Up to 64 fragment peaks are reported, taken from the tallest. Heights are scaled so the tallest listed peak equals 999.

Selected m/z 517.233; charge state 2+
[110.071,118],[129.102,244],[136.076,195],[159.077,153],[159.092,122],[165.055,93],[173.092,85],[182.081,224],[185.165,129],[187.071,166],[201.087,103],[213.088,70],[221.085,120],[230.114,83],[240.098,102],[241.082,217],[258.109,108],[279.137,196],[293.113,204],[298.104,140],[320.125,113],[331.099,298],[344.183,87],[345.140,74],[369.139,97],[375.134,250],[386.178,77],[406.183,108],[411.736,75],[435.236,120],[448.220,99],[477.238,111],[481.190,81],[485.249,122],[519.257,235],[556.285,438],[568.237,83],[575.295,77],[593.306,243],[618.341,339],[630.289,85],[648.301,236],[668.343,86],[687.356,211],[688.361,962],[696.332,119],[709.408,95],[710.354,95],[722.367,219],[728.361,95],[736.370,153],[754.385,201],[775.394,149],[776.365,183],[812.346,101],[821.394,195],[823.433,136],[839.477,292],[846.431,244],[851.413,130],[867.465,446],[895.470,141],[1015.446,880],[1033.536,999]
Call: QEGAEAKDW - 0.99
Mods: none
Chemical formula: C44H64N12O17
Theoretical neutral mass: 1032.4512 Da
Matched intensity: 18%
Bonds covered: 5 of 8
Precursor neutral mass: 1032.451 Da
Order taken from the database: Q1-E2, G3-A4, D8-W9
Matched peaks: 320.125 -> y2, 448.220 -> y3, 519.257 -> y4, 648.301 -> y5, 776.365 -> y7, 258.109 -> b2, 630.289 -> y5-H2O, 240.098 -> b2-H2O, 241.082 -> b2-NH3, 298.104 -> b3-NH3, 369.139 -> b4-NH3, 568.237 -> b6-H2O, 696.332 -> b7-H2O, 812.346 -> b8-NH3, 406.183 -> b8-H2O^2, 230.114 -> a2, 159.092 -> imm(W)

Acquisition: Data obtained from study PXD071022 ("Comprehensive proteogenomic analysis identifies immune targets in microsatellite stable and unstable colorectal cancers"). The biological source of the sample is Homo sapiens. Experimental condition: material: primary tumor tissue (sigmoid colon); clinical group: colon adenocarcinoma; extract: HLA class I peptides (W6/32 immunoprecipitation). The analysis was done without digesting the sample with a protease. Instrument used: Orbitrap Ascend.